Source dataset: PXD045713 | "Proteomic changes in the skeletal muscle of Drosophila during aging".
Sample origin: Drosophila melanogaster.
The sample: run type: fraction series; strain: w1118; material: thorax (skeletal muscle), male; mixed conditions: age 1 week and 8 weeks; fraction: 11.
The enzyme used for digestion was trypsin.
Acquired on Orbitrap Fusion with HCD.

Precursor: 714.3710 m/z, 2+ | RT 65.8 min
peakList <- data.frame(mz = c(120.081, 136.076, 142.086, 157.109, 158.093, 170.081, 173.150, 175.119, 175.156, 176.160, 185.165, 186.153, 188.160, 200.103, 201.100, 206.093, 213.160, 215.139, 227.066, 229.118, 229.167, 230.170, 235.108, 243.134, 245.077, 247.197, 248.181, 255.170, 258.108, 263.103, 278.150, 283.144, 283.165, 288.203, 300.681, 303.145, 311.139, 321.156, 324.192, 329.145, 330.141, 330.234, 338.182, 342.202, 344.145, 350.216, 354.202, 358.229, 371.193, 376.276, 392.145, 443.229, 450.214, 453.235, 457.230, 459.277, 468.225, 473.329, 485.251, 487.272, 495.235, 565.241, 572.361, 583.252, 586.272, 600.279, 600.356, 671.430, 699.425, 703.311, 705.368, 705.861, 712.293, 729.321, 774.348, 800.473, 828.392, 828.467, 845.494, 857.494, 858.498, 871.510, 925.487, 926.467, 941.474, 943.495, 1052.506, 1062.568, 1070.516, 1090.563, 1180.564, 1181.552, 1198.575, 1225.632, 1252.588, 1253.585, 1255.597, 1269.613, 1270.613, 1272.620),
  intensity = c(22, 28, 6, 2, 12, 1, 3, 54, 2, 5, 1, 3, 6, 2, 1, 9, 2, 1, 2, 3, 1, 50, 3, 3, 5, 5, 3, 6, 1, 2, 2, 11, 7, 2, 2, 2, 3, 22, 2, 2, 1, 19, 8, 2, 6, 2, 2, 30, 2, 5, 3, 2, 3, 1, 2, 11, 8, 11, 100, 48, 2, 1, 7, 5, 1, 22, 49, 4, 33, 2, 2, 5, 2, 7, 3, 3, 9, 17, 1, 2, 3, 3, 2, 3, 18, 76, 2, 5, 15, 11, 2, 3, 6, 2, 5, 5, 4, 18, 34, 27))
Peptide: (tmt)-QELVEDFYR
Estimated probability: 0.99
Alternatives: none
Mods: a TMT 6/10/11-plex tag on the N-terminus
Chemical formula: C62[13C]4H99N14[15N]O20
Calculated monoisotopic mass: 1426.7295 Da
Precursor mass error: -1.5 ppm
Matched intensity: 77%
Bonds covered: 8 of 8
From protein: Cullin-associated NEDD8-dissociated protein 1 (Cand1, Q9VKY2)
Location: 361-369
Order not fixed by the main ion series: none
Fragment annotation: imm F (120.081) | imm Y (136.076) | y1-H2O (157.109) | y1-NH3 (158.093) | y1 (175.119) | internal LV-CO (185.165) | internal LV (213.160) | internal EL-CO (215.139) | internal ED-H2O (227.066) | internal VE (229.118) | cleaved tag (230.170) | internal DF-CO (235.108) | internal EL (243.134) | internal ED (245.077) | internal DF (263.103) | internal FY-CO (283.144) | internal FY (311.139) | y2-NH3 (321.156) | internal ELV-H2O (324.192) | a1 (330.234) | y2 (338.182) | internal ELV (342.202) | internal VED (344.145) | b1 (358.229) | internal EDF (392.145) | internal LVED (457.230) | a2 (459.277) | y3-NH3 (468.225) | y3 (485.251) | b2 (487.272) | a3 (572.361) | y4-NH3 (583.252) | y4 (600.279) | b3 (600.356) | a4 (671.430) | b4 (699.425) | p-H2O 2+ (705.368) | p-NH3 2+ (705.861) | y5-NH3 (712.293) | y5 (729.321) | a5 (800.473) | y6 (828.392) | b5 (828.467) | b6-H2O (925.487) | b6-NH3 (926.467) | y7 (941.474) | b6 (943.495) | y8-H2O (1052.506) | a7 (1062.568) | y8 (1070.516) | b7 (1090.563)